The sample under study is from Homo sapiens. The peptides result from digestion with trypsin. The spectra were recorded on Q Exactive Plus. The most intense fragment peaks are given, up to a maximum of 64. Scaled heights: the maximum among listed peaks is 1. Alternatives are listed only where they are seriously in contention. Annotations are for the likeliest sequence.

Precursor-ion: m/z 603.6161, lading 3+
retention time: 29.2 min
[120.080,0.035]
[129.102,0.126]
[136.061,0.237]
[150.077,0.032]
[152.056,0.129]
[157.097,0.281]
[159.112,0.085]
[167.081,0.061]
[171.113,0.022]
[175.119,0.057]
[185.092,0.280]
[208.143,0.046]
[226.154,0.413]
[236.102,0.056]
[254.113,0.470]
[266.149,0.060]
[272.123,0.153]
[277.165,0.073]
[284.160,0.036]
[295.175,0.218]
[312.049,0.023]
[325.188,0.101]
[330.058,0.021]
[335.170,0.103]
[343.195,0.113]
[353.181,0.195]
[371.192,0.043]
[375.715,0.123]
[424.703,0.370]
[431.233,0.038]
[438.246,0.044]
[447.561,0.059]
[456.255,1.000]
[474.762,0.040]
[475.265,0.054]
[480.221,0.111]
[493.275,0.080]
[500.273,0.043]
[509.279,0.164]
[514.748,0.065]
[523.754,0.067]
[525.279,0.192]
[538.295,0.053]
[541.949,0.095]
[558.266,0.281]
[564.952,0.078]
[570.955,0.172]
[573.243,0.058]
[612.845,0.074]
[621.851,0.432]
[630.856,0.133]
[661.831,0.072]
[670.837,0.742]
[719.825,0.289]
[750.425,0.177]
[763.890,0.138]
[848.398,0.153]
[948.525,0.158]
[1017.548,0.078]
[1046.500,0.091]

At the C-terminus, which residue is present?
Residue: arginine (R).

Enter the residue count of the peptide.
Residues: 16.

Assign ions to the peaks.
175.119 = y1 | 456.255 = y4 | 848.398 = y7 | 424.703 = y7^2+ | 1046.500 = y9 | 523.754 = y9^2+ | 719.825 = y12^2+ | 185.092 = b2 | 272.123 = b3 | 371.192 = b4 | 438.246 = y4-H2O | 525.279 = y5-H3PO4 | 750.425 = y7-H3PO4 | 375.715 = y7-H3PO4^2+ | 948.525 = y9-H3PO4 | 474.762 = y9-H3PO4^2+ | 514.748 = y9-H2O^2+ | 558.266 = y10-H3PO4^2+ | 670.837 = y12-H3PO4^2+ | 763.890 = y14-H3PO4^2+ | 167.081 = b2-H2O | 254.113 = b3-H2O | 353.181 = b4-H2O | 157.097 = a2 | 343.195 = a4 | 570.955 = parent-H3PO4^3+ | 226.154 = internal PK | 266.149 = internal PSV-H2O | 284.160 = internal PSV

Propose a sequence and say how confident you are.
SPSVPKS(ph)PTPKS(ph)PPSR, confident, 99%

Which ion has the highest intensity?
Assignment for m/z 456.255: y4, i.e. the last 4 residues (PPSR), charge 1+.

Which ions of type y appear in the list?
y1, y4, y7, y9 and y12.